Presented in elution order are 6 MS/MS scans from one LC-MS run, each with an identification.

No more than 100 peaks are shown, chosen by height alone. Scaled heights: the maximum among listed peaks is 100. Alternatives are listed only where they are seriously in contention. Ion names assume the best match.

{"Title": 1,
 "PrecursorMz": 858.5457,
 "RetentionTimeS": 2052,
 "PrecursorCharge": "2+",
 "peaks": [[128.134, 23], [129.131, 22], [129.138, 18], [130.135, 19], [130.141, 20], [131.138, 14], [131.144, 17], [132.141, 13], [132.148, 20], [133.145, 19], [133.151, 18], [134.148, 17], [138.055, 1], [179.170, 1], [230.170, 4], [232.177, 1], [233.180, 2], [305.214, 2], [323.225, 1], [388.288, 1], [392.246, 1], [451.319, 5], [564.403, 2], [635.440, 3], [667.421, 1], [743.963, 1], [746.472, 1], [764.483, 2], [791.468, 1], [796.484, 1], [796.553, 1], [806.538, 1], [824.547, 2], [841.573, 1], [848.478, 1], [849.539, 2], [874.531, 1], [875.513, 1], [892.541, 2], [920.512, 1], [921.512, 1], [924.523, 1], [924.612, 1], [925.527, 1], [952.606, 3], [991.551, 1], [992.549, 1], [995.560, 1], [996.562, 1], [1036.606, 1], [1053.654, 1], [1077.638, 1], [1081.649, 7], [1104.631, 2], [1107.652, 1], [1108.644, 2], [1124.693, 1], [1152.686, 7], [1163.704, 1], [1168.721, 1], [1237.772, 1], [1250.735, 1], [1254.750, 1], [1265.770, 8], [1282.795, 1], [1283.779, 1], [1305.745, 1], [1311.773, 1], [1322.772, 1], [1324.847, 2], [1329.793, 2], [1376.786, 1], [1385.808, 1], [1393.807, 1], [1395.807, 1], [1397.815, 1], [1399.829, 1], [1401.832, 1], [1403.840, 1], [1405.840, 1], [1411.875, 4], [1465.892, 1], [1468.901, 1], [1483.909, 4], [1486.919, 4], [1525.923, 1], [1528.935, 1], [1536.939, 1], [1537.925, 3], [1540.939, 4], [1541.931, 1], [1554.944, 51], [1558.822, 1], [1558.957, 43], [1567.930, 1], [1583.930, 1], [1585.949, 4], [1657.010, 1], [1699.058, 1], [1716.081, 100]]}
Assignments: [(128.134, "tag reporter"), (129.131, "tag reporter"), (129.138, "tag reporter"), (130.135, "tag reporter"), (130.141, "tag reporter"), (131.138, "tag reporter"), (131.144, "tag reporter"), (132.141, "tag reporter"), (132.148, "tag reporter"), (133.145, "tag reporter"), (133.151, "tag reporter"), (134.148, "tag reporter"), (305.214, "cleaved tag"), (392.246, "b1"), (451.319, "y1"), (564.403, "y2"), (635.440, "y3"), (746.472, "y4-H2O"), (764.483, "y4"), (796.553, "a2"), (806.538, "b2-H2O"), (824.547, "b2"), (849.539, "precursor-H2O²⁺"), (874.531, "y5-H2O"), (875.513, "y5-NH3"), (892.541, "y5"), (924.612, "a3"), (952.606, "b3"), (1053.654, "a4"), (1081.649, "b4"), (1124.693, "a5"), (1152.686, "b5"), (1237.772, "a6"), (1265.770, "b6"), (1324.847, "y6"), (1716.081, "precursor")]
Candidates: {"[TMTpro]-SK[TMTpro]QEALK[TMTpro]": 0.99}

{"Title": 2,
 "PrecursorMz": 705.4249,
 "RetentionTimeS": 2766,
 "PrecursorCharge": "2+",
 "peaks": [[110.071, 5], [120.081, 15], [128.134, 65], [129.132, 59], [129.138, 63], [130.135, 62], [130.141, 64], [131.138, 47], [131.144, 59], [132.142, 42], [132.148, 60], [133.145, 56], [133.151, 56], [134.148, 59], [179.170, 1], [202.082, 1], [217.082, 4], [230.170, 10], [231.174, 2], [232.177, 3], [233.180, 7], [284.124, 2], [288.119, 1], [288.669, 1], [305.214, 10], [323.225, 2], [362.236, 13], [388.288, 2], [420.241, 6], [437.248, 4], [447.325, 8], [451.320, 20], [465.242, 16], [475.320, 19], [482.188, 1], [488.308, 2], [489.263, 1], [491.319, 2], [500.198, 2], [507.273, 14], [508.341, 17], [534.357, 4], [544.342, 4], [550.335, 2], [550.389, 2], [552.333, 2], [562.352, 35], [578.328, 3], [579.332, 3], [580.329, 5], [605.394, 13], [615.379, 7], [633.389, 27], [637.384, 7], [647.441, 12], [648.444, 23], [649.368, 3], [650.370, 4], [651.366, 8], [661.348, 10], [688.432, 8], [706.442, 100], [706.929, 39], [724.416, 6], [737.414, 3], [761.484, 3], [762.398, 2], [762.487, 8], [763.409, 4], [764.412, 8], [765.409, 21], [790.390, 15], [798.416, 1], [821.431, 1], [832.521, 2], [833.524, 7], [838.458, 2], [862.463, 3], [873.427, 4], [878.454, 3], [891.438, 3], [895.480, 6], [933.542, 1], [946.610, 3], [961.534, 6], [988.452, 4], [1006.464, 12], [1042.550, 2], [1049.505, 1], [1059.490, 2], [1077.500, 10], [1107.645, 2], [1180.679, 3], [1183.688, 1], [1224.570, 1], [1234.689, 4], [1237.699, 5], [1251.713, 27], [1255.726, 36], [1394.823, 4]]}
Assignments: [(128.134, "tag reporter"), (129.132, "tag reporter"), (129.138, "tag reporter"), (130.135, "tag reporter"), (130.141, "tag reporter"), (131.138, "tag reporter"), (131.144, "tag reporter"), (132.142, "tag reporter"), (132.148, "tag reporter"), (133.145, "tag reporter"), (133.151, "tag reporter"), (134.148, "tag reporter"), (305.214, "cleaved tag"), (437.248, "a1"), (451.320, "y1"), (465.242, "b1"), (550.335, "a2"), (550.389, "y2"), (578.328, "b2"), (647.441, "y3"), (649.368, "b3"), (761.484, "y4"), (763.409, "b4"), (832.521, "y5")]
Candidates: {"[TMTpro]-C[Carbamidomethyl]IANPVK[TMTpro]": 0.90}

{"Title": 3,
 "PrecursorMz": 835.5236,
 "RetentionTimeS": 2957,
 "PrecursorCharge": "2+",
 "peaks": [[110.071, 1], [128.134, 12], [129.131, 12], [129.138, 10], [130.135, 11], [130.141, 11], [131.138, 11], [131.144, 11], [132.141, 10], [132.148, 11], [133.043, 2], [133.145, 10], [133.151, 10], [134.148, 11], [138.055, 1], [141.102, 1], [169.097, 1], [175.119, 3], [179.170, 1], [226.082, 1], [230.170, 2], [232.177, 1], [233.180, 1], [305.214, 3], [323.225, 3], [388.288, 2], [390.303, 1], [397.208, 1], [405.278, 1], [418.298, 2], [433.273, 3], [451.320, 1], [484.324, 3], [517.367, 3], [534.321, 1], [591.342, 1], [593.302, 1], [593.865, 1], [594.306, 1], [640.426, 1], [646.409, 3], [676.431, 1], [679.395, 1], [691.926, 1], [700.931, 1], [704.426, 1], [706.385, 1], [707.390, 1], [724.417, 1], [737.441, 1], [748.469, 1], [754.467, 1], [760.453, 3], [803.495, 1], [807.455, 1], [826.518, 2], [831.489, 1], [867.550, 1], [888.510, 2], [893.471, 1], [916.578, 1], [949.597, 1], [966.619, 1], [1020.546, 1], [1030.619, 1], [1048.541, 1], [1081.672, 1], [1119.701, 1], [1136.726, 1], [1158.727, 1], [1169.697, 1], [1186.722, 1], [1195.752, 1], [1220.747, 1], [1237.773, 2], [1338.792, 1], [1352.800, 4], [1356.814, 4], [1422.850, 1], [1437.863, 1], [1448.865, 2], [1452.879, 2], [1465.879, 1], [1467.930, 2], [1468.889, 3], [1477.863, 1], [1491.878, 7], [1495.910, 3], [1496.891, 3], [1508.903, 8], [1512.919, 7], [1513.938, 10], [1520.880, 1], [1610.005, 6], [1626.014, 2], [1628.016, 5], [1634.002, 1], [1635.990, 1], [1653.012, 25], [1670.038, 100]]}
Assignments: [(128.134, "tag reporter"), (129.131, "tag reporter"), (129.138, "tag reporter"), (130.135, "tag reporter"), (130.141, "tag reporter"), (131.138, "tag reporter"), (131.144, "tag reporter"), (132.141, "tag reporter"), (132.148, "tag reporter"), (133.145, "tag reporter"), (133.151, "tag reporter"), (134.148, "tag reporter"), (175.119, "y1"), (305.214, "cleaved tag"), (405.278, "a1"), (433.273, "b1"), (484.324, "y4"), (534.321, "b2"), (591.342, "b3"), (593.865, "b8²⁺"), (640.426, "y5"), (676.431, "a4"), (691.926, "b10²⁺"), (704.426, "b4"), (737.441, "y6-NH3"), (748.469, "b11²⁺"), (754.467, "y6"), (803.495, "b5"), (826.518, "precursor-H2O²⁺"), (867.550, "y7"), (916.578, "b6"), (949.597, "y8-NH3"), (966.619, "y8"), (1030.619, "b7"), (1119.701, "y10-NH3"), (1136.726, "y10"), (1158.727, "a8"), (1169.697, "b8-NH3"), (1186.722, "b8"), (1220.747, "y11-NH3"), (1237.773, "y11"), (1670.038, "precursor")]
Candidates: {"[TMTpro]-QTGIVLNRPVLR": 0.90}

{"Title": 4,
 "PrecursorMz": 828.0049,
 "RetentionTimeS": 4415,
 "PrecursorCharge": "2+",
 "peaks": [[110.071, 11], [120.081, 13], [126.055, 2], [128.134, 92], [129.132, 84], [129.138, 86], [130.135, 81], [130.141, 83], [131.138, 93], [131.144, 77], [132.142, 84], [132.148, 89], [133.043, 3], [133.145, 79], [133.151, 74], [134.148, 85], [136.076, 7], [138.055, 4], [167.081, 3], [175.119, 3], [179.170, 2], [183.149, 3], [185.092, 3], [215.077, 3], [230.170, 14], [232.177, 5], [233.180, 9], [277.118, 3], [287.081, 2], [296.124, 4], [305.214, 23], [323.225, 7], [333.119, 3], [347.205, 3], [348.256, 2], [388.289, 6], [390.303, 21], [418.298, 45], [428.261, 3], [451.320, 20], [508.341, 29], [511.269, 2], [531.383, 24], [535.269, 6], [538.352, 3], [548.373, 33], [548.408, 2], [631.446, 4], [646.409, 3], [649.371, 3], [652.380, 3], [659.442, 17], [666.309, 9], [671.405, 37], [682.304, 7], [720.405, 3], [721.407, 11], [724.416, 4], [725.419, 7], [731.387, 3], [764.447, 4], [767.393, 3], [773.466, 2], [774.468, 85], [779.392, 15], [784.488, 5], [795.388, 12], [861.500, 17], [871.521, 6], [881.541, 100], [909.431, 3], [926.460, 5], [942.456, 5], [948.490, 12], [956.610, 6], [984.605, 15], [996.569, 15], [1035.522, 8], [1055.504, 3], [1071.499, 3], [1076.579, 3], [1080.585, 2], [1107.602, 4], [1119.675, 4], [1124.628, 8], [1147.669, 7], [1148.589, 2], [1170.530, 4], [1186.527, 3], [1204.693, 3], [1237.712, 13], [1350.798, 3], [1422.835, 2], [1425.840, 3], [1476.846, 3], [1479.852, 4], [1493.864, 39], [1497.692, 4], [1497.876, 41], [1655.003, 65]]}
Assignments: [(128.134, "tag reporter"), (129.132, "tag reporter"), (129.138, "tag reporter"), (130.135, "tag reporter"), (130.141, "tag reporter"), (131.138, "tag reporter"), (131.144, "tag reporter"), (132.142, "tag reporter"), (132.148, "tag reporter"), (133.145, "tag reporter"), (133.151, "tag reporter"), (134.148, "tag reporter"), (136.076, "Imm-Y"), (305.214, "cleaved tag"), (390.303, "a1"), (418.298, "b1"), (451.320, "y1"), (508.341, "y2"), (531.383, "b2"), (631.446, "a3"), (659.442, "b3"), (671.405, "y3"), (774.468, "b4"), (784.488, "y4"), (871.521, "b5"), (881.541, "y5"), (956.610, "a6"), (984.605, "b6"), (996.569, "y6"), (1107.602, "y7-NH3"), (1119.675, "a7"), (1124.628, "y7"), (1147.669, "b7"), (1204.693, "b8"), (1237.712, "y8"), (1655.003, "precursor")]
Candidates: {"[TMTpro]-ILQDPIYGK[TMTpro]": 0.99}
Probable co-eluting peptide: [TMTpro]-DDMIFEDC[Carbamidomethyl]GSM[Oxidation]PSEPK[TMTpro], 3+, precursor 828.05. Ions: b2 535.269, y2 548.373, b3 666.309, y4 764.447, b4 779.392, y5 861.500, b5 926.460, b6 1055.504, b7 1170.530

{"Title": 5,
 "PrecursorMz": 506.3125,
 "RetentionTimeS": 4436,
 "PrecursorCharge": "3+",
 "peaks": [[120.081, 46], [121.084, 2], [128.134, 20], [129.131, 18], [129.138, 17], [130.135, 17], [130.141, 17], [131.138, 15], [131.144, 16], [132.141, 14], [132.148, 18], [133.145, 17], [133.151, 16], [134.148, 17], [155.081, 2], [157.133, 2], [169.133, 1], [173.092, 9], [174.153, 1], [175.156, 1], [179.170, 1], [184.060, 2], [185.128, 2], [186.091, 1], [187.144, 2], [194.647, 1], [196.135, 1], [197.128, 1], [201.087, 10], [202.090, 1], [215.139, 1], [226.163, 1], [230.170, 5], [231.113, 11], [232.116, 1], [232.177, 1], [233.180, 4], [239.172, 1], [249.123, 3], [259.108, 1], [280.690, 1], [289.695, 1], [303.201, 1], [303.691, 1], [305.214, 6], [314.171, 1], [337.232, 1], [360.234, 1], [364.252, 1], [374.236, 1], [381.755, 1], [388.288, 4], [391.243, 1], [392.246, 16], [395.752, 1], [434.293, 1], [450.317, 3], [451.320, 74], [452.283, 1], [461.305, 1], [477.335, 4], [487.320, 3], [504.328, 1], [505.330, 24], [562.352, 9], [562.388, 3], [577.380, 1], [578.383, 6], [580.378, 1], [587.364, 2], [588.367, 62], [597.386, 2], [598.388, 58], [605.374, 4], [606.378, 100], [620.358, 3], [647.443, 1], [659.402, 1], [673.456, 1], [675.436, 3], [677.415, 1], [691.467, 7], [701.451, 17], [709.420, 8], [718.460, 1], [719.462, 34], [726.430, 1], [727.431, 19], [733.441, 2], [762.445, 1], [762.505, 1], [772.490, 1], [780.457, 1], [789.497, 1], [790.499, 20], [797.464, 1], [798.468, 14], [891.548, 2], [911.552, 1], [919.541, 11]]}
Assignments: [(120.081, "Imm-F"), (121.084, "Imm-F iso1"), (128.134, "tag reporter"), (129.131, "tag reporter"), (129.138, "tag reporter"), (130.135, "tag reporter"), (130.141, "tag reporter"), (131.138, "tag reporter"), (131.144, "tag reporter"), (132.141, "tag reporter"), (132.148, "tag reporter"), (133.145, "tag reporter"), (133.151, "tag reporter"), (134.148, "tag reporter"), (157.133, "internal-IA-CO"), (173.092, "internal-AE-CO"), (185.128, "internal-IA"), (187.144, "internal-LT-CO"), (197.128, "internal-LT-H2O"), (201.087, "internal-AE"), (202.090, "internal-AE iso1"), (215.139, "internal-LT"), (226.163, "y1²⁺"), (305.214, "cleaved tag"), (314.171, "internal-IAE"), (364.252, "a1"), (392.246, "b1"), (434.293, "y1-NH3"), (451.320, "y1"), (477.335, "a2"), (487.320, "b2-H2O"), (578.383, "a3"), (580.378, "y2-H2O"), (588.367, "b3-H2O"), (598.388, "y2"), (606.378, "b3"), (691.467, "a4"), (701.451, "b4-H2O"), (709.420, "y3-H2O"), (719.462, "b4"), (727.431, "y3"), (762.505, "a5"), (772.490, "b5-H2O"), (780.457, "y4-H2O"), (790.499, "b5"), (798.468, "y4"), (891.548, "a6"), (911.552, "y5"), (919.541, "b6")]
Candidates: {"[TMTpro]-SLTIAEFK[TMTpro]": 0.99}

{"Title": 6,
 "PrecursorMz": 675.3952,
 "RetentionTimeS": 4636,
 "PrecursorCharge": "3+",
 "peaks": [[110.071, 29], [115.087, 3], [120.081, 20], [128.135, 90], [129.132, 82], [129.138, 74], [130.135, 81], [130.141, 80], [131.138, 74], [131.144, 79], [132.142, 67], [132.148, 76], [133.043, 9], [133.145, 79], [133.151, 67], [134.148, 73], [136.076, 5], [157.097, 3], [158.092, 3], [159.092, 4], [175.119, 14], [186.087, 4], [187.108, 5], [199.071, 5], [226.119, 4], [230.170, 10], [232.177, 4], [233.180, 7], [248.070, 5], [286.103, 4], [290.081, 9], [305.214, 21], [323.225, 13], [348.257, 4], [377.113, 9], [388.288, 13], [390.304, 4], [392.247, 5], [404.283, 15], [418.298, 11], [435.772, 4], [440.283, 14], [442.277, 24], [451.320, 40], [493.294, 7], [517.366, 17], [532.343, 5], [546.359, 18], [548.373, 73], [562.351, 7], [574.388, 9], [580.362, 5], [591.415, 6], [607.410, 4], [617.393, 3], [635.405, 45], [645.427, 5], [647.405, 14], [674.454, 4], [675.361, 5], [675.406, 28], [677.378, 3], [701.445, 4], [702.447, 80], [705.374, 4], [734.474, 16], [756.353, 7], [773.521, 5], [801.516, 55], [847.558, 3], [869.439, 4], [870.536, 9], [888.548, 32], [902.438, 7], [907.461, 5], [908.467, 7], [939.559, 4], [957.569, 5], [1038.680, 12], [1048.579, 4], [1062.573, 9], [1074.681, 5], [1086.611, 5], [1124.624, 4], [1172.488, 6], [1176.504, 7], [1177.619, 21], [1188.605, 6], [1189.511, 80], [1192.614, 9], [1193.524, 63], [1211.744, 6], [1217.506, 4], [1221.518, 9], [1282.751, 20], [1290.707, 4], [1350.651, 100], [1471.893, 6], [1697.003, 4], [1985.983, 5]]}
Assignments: [(128.135, "tag reporter"), (129.132, "tag reporter"), (129.138, "tag reporter"), (130.135, "tag reporter"), (130.141, "tag reporter"), (131.138, "tag reporter"), (131.144, "tag reporter"), (132.142, "tag reporter"), (132.148, "tag reporter"), (133.043, "Imm-C(cam)"), (133.145, "tag reporter"), (133.151, "tag reporter"), (134.148, "tag reporter"), (305.214, "cleaved tag"), (377.113, "internal-SC[Carbamidomethyl]E"), (404.283, "b1"), (451.320, "y1"), (517.366, "b2"), (548.373, "y2"), (574.388, "b3"), (617.393, "y3-H2O"), (635.405, "y3"), (674.454, "a4"), (702.447, "b4"), (734.474, "y4"), (773.521, "a5"), (801.516, "b5"), (847.558, "y5"), (870.536, "b6-H2O"), (888.548, "b6"), (1048.579, "b7"), (1177.619, "b8"), (1290.707, "b9")]
Candidates: {"[TMTpro]-VLGQVSC[Carbamidomethyl]ELVSPK[TMTpro]": 0.99}

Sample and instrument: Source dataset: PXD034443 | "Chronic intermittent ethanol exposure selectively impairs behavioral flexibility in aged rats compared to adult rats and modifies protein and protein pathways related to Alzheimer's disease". Material from Rattus norvegicus was analysed. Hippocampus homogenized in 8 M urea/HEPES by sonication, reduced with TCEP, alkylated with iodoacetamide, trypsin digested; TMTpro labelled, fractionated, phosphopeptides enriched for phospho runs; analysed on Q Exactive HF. Sample details: material: hippocampus; time: aged (70 weeks old at start); tmt mix: ethanol gavage and water gavage rats; fraction: 11. The protein sample was treated with trypsin for digestion. Acquired on Q Exactive HF.